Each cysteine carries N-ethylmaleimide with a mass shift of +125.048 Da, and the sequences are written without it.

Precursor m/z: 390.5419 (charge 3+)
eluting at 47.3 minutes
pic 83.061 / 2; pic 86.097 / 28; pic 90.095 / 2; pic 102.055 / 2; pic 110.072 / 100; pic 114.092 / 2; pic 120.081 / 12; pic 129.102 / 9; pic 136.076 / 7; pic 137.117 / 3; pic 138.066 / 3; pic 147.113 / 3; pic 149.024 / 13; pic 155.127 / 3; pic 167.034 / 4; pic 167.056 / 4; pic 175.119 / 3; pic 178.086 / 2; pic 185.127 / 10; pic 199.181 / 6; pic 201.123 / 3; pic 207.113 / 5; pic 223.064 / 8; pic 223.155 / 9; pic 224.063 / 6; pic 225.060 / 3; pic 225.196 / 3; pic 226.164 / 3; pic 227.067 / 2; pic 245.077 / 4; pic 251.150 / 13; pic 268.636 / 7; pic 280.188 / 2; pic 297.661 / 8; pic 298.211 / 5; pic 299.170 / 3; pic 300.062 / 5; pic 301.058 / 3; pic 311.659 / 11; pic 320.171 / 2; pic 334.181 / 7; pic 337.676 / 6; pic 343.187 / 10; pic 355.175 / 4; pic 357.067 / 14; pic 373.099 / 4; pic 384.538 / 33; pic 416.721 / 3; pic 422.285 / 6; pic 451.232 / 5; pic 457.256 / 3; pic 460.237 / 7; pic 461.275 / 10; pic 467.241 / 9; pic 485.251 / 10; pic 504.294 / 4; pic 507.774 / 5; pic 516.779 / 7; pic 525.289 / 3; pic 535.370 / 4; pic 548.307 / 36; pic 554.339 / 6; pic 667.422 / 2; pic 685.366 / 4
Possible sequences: {"HLSFHSYIR[+10.0083]": 0.99}
PTMs: a heavy SILAC label on R9; Mass error: +1.9 ppm; Protein match: Nuclear protein localization protein 4 homolog (Npl4, Q9VBP9); Location: 195-203; Species: Drosophila melanogaster; Order taken from the database: none
Fragment ions:
pic 83.061 / 2 (?); pic 86.097 / 28 (immonium L/I); pic 90.095 / 2 (?); pic 102.055 / 2 (?); pic 110.072 / 100 (immonium H); pic 114.092 / 2 (?); pic 120.081 / 12 (immonium F); pic 129.102 / 9 (?); pic 136.076 / 7 (immonium Y); pic 137.117 / 3 (?); pic 138.066 / 3 (?); pic 147.113 / 3 (?); pic 149.024 / 13 (?); pic 155.127 / 3 (?); pic 167.034 / 4 (?); pic 167.056 / 4 (?); pic 175.119 / 3 (?); pic 178.086 / 2 (?); pic 185.127 / 10 (y1); pic 199.181 / 6 (?); pic 201.123 / 3 (int. LS); pic 207.113 / 5 (?); pic 223.064 / 8 (?); pic 223.155 / 9 (a2); pic 224.063 / 6 (?); pic 225.060 / 3 (?); pic 225.196 / 3 (?); pic 226.164 / 3 (?); pic 227.067 / 2 (?); pic 245.077 / 4 (?); pic 251.150 / 13 (b2); pic 268.636 / 7 (?); pic 280.188 / 2 (?); pic 297.661 / 8 (?); pic 298.211 / 5 (y2); pic 299.170 / 3 (?); pic 300.062 / 5 (?); pic 301.058 / 3 (?); pic 311.659 / 11 (b5²⁺); pic 320.171 / 2 (b3-H2O); pic 334.181 / 7 (y5-H2O²⁺); pic 337.676 / 6 (?); pic 343.187 / 10 (y5²⁺); pic 355.175 / 4 (b6²⁺); pic 357.067 / 14 (?); pic 373.099 / 4 (?); pic 384.538 / 33 (prec-H2O³⁺); pic 416.721 / 3 (y6²⁺); pic 422.285 / 6 (?); pic 451.232 / 5 (y7-H2O²⁺); pic 457.256 / 3 (a4); pic 460.237 / 7 (y7²⁺); pic 461.275 / 10 (y3); pic 467.241 / 9 (b4-H2O); pic 485.251 / 10 (b4); pic 504.294 / 4 (?); pic 507.774 / 5 (y8-H2O²⁺); pic 516.779 / 7 (y8²⁺); pic 525.289 / 3 (?); pic 535.370 / 4 (?); pic 548.307 / 36 (y4); pic 554.339 / 6 (?); pic 667.422 / 2 (?); pic 685.366 / 4 (y5)

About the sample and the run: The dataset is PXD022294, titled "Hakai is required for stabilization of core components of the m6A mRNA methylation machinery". Material from Drosophila melanogaster was analysed. Sample details: strain: S2R+; material: cells; silac mix: Hakai knockdown (heavy) vs lacZ control knockdown (light), forward. The digestion used trypsin. Instrument: Q Exactive Plus (fragmentation by HCD).